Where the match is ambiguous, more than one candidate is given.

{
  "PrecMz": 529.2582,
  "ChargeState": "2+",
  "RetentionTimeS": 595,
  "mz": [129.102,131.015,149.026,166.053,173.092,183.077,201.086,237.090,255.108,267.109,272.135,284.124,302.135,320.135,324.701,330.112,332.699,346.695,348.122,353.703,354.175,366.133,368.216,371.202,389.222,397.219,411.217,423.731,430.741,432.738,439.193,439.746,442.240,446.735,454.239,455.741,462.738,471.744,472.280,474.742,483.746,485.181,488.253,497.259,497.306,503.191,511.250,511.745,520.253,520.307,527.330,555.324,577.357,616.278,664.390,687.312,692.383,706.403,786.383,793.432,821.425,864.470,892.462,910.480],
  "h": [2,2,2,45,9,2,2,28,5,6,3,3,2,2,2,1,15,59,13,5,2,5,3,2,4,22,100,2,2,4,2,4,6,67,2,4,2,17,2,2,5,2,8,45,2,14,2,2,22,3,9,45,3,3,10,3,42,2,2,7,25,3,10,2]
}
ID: DRVAIHEAM(ox)
Chance of being right: 99%
Molecular formula: C43H72N14O15S
Precursor error: -0.4 ppm
Intensity explained: 85%
Bond coverage: 8 of 8
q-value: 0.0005
Protein's organism: Homo sapiens
Neutral mass: 1056.502 Da
Stretches of unproven order: none
Marked peaks:
411.217 b7++
446.735 b8++
346.695 b6++
166.053 y1
497.259 p-CH4SO++
555.324 b5
692.383 b6
237.090 y2
821.425 b7
520.253 p-H2O++
471.744 y8++
503.191 y4
348.122 y3-H2O
664.390 a6
892.462 b8
527.330 a5
173.092 y2-CH4SO
793.432 a7
442.240 b4
267.109 internal HE
366.133 y3
255.108 b2-NH3
439.746 y8-CH4SO++
864.470 a8
272.135 b2
616.278 y5
687.312 y6
439.193 y4-CH4SO
485.181 y4-H2O
462.738 y8-H2O++
302.135 y3-CH4SO
786.383 y7
183.077 internal EA-H2O
371.202 b3
201.086 internal EA
354.175 b3-NH3

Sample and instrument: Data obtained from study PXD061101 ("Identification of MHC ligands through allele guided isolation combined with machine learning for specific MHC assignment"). The sample was sourced from Homo sapiens. The study tests how the acetonitrile concentration used to elute MHC class I ligands from C18 cartridges changes which ligands are recovered, including modified peptides and allele-specific ligands. Immunoprecipitated MHC eluates from one cell line lysate were split and eluted with 5%, 20%, 35%, 50% acetonitrile or a sequential mix. The data also support a new MHC class I ligand prediction algorithm. Recorded for this sample: strain: LP-1; material: cell line MHC class I immunopeptides; extract: 35% acetonitrile C18 elution. No enzymatic digestion preceded the measurement of these peptides. MS2 spectra: HCD, acquired on Q Exactive.